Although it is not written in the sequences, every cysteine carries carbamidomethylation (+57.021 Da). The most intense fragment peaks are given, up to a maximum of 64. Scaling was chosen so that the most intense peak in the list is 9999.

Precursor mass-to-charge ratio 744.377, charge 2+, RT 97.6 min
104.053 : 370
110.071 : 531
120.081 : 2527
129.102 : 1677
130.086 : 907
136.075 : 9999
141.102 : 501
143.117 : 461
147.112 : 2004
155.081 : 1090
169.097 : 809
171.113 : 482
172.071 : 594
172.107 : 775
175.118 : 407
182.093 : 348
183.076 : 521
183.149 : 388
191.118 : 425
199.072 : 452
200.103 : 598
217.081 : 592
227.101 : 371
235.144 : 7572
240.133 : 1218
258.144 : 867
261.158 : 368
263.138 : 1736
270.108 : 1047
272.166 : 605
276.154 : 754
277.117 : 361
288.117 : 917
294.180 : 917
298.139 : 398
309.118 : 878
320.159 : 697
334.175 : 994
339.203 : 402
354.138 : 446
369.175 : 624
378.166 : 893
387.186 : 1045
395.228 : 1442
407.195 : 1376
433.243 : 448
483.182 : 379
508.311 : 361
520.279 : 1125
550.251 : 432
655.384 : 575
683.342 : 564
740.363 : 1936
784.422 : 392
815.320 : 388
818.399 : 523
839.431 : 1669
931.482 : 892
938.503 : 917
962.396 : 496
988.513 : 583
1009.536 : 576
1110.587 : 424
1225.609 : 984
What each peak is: 104.05 = imm. M; 129.10 = y1-H2O+; 130.09 = y1-NH3+; 136.08 = imm. Y; 143.12 = int(AV-CO); 147.11 = y1+; 171.11 = int(AV); 199.07 = int(DT-H2O); 217.08 = int(DT); 235.14 = a2+; 258.14 = y2-H2O+; 263.14 = b2+; 270.11 = int(DTA-H2O); 276.15 = y2+; 288.12 = int(DTA); 320.16 = int(VGY); 334.18 = int(GYL); 378.17 = b3+; 387.19 = int(VDTA); 407.20 = y3+; 433.24 = int(VGYL); 520.28 = y4+; 550.25 = b5+; 683.34 = y5+; 740.36 = y6+; 839.43 = y7+; 938.50 = y8+; 1009.54 = y9+; 1110.59 = y10+; 1225.61 = y11+
Candidates: {"YVDTAVVGYLMQ[Deamidated]K": "99%"}
Modified residues: deamidation on Q12 | Matched intensity: 66% | Bond coverage: 11 of 12 | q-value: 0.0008 | Order not shown by the fragments: Y1-V2

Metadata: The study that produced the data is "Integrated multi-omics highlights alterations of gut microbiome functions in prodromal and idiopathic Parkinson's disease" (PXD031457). Recorded for this sample: organism: human gut metagenome; material: feces. The proteins were cleaved with trypsin. Run on Q Exactive HF.